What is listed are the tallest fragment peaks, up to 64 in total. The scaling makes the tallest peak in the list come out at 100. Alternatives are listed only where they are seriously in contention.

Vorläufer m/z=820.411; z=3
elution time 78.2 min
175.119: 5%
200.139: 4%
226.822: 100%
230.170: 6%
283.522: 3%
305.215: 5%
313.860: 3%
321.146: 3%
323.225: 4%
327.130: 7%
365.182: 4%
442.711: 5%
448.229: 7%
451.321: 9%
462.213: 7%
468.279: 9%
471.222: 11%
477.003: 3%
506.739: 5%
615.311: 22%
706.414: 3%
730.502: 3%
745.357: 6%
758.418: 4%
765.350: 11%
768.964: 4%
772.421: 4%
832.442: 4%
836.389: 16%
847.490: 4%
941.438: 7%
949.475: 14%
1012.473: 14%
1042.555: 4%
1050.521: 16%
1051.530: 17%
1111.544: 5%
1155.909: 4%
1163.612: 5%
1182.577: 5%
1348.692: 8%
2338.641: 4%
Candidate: (tmtpro)-YM(ox)PN(deam)GGAVANITLATSESWR
Match probability: 90%
Could also be: -
Elemental formula: C101[13C]7H168N26[15N]2O35S
Matched intensity: 45%
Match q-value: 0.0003
Neutral mass: 2458.211 Da
Order not shown by the fragments: P3-G6, T15-E17, S18-W19
Fragment ions:
175.119: 5% (y1)
200.139: 4% (n/a)
226.822: 100% (n/a)
230.170: 6% (n/a)
283.522: 3% (n/a)
305.215: 5% (whole tag)
313.860: 3% (n/a)
321.146: 3% (n/a)
323.225: 4% (n/a)
327.130: 7% (PN(deam)GG internal)
365.182: 4% (n/a)
442.711: 5% (n/a)
448.229: 7% (y3)
451.321: 9% (n/a)
462.213: 7% (n/a)
468.279: 9% (b1)
471.222: 11% (n/a)
477.003: 3% (n/a)
506.739: 5% (n/a)
615.311: 22% (b2)
706.414: 3% (n/a)
730.502: 3% (n/a)
745.357: 6% (n/a)
758.418: 4% (n/a)
765.350: 11% (y6)
768.964: 4% (n/a)
772.421: 4% (n/a)
832.442: 4% (n/a)
836.389: 16% (y7)
847.490: 4% (n/a)
941.438: 7% (b6)
949.475: 14% (y8)
1012.473: 14% (b7)
1042.555: 4% (n/a)
1050.521: 16% (y9)
1051.530: 17% (y9 13C)
1111.544: 5% (b8)
1155.909: 4% (n/a)
1163.612: 5% (y10)
1182.577: 5% (b9)
1348.692: 8% (y12)
2338.641: 4% (n/a)

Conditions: Proteolysis: trypsin. Instrument = Orbitrap Fusion Lumos.